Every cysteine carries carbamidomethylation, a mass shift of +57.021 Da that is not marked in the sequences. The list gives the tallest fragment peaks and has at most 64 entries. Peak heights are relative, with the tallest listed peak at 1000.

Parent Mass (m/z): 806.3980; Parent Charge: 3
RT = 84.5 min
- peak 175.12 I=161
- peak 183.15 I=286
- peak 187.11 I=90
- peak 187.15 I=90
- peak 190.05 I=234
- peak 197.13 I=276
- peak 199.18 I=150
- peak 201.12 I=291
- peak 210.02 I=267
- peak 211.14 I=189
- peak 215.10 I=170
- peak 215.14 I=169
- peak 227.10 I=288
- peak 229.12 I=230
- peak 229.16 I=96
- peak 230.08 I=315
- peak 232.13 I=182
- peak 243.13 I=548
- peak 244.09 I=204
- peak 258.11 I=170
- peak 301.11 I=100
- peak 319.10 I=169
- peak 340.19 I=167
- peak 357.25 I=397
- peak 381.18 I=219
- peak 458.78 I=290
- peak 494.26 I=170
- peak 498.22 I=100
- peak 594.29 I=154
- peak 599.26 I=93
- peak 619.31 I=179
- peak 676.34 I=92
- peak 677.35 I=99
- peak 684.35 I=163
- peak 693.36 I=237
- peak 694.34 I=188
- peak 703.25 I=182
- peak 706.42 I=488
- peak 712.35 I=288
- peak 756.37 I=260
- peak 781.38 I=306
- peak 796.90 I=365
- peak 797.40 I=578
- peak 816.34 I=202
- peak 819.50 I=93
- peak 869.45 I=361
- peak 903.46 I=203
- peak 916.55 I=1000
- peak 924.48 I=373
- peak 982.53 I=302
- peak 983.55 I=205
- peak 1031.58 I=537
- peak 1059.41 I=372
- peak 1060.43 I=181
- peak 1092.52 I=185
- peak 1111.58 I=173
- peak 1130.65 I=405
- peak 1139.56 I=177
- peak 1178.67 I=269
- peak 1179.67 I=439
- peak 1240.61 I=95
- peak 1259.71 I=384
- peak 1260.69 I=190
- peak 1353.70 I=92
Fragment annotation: {"916.55": "y8", "1031.58": "y9", "706.42": "y6", "1130.65": "y10", "357.25": "y3", "1259.71": "y11", "1059.41": "b10", "230.08": "b2", "458.78": "y8++", "244.09": "internal ADG", "816.34": "b8", "703.25": "b7", "301.11": "b3", "819.50": "y7"}
Putative peptide: NN[+0.9840]ADGTEINEVEVDPITTFPLK
Reliability: about even
Other candidates: N[+0.9840]NADGTEINEVEVDPITTFPLK (about even)
Protein match: Collagen alpha-1(XIV) chain (COL14A1, Q05707)
Position in protein: 570-591
Taxon: Homo sapiens
Observed mass: 2416.172 Da

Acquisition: This sample is of Homo sapiens origin. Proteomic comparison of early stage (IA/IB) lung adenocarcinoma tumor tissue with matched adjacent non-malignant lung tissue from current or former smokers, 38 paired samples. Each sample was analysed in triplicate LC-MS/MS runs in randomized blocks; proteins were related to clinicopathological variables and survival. Sample conditions: material: lung tissue; clinical group: lung adenocarcinoma tumor; method: nanoLC-MS/MS, Q Exactive Plus, data-dependent, label-free. Fragmentation mode: HCD.